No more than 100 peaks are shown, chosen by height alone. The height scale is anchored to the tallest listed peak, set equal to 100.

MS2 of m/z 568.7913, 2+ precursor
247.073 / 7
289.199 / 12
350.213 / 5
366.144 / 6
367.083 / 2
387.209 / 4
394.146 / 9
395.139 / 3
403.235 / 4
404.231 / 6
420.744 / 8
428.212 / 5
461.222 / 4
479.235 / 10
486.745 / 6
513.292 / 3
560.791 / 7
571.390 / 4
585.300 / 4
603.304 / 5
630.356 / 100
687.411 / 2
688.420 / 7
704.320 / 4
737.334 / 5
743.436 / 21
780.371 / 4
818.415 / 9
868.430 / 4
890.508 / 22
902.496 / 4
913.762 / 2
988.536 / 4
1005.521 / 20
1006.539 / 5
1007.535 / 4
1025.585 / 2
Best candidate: MDFINIDLR
How sure: 99%
PTMs: none
Calculated monoisotopic mass: 1135.5696 Da
Precursor mass error: -1.3 ppm
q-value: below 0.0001
Protein: Release factor glutamine methyltransferase (prmC, A0A1J7CQM8)
Protein's organism: Flavobacterium johnsoniae
What each peak is:
m/z 247.07: b2
m/z 366.14: a3
m/z 394.15: b3
m/z 403.24: y3
m/z 630.36: y5
m/z 743.44: y6
m/z 890.51: y7
m/z 1005.52: y8

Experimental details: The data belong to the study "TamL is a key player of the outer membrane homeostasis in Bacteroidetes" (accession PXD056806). Source species: Flavobacterium johnsoniae. Recorded for this sample: medium: CYE medium. Proteins were subjected to digestion with trypsin. The instrument in this experiment was timsTOF Pro.